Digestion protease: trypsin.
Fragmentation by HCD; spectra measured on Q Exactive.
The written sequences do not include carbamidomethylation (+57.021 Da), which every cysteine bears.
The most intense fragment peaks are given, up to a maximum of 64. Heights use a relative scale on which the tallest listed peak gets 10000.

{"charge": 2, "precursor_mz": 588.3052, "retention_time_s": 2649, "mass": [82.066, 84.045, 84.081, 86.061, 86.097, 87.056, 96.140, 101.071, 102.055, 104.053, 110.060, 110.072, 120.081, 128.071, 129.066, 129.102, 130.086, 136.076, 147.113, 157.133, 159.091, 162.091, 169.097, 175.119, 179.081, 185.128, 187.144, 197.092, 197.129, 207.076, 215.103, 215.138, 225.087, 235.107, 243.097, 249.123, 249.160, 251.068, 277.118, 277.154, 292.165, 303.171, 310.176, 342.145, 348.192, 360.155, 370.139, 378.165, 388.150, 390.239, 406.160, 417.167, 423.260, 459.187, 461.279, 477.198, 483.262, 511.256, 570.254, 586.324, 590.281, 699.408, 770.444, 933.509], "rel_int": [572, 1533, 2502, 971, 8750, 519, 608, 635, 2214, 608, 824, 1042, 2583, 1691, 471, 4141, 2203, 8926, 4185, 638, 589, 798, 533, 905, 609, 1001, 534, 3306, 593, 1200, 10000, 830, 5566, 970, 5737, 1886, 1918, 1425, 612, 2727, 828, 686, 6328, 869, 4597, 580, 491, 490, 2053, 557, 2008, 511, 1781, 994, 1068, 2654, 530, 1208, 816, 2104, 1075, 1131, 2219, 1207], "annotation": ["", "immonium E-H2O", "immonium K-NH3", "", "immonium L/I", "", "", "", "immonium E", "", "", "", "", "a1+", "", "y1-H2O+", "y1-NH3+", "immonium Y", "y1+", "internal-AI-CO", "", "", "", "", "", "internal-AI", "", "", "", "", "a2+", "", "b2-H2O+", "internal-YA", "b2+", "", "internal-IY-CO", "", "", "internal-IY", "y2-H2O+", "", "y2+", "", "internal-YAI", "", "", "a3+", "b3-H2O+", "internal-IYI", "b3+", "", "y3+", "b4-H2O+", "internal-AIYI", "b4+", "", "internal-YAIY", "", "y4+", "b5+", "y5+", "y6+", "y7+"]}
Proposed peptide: [Delta:H(2)C(2)]-ESYAIYIYK (fairly high, 90%)
PTMs: an acetaldehyde adduct on the N-terminus | Calculated monoisotopic mass: 1174.5910 Da | Share of listed intensity explained: 78% | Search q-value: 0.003 | Precursor neutral mass: 1174.596 Da | Residues the ladder does not order: E1-S2